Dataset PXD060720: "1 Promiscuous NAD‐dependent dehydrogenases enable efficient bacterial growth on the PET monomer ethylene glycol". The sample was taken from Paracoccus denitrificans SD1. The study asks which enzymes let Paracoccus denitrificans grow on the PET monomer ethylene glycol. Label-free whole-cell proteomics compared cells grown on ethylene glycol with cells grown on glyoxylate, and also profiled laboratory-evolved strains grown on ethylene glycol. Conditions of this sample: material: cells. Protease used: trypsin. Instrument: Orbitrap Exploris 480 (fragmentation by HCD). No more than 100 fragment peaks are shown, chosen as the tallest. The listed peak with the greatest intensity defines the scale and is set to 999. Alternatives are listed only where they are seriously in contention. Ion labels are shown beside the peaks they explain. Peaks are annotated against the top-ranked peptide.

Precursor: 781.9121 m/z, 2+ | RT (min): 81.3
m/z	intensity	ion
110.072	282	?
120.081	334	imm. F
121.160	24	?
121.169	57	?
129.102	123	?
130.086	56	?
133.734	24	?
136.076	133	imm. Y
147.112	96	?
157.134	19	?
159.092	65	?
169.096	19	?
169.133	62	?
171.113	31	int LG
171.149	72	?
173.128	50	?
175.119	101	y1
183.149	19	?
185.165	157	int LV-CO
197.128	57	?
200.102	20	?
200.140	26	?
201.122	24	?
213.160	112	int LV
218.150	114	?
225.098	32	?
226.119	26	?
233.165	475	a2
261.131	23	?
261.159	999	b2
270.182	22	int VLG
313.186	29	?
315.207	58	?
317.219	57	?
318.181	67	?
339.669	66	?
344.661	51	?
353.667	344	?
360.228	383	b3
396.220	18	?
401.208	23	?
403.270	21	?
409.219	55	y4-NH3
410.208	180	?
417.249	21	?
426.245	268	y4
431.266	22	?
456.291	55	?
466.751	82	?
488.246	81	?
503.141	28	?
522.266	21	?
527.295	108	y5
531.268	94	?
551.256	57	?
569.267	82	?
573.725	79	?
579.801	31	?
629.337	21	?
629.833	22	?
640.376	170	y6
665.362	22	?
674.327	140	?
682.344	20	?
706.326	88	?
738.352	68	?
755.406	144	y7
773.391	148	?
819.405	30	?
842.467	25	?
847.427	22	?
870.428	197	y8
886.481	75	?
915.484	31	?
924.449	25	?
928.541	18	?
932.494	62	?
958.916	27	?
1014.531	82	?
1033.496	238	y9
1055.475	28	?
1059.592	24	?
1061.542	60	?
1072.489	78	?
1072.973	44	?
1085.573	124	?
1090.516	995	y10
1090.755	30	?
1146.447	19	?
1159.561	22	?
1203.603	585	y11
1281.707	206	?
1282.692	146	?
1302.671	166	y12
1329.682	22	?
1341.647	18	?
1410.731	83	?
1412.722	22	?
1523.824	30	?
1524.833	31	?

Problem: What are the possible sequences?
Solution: {"FLVLGYDDLTPGPR": 0.99}

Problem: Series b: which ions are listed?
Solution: b2 and b3.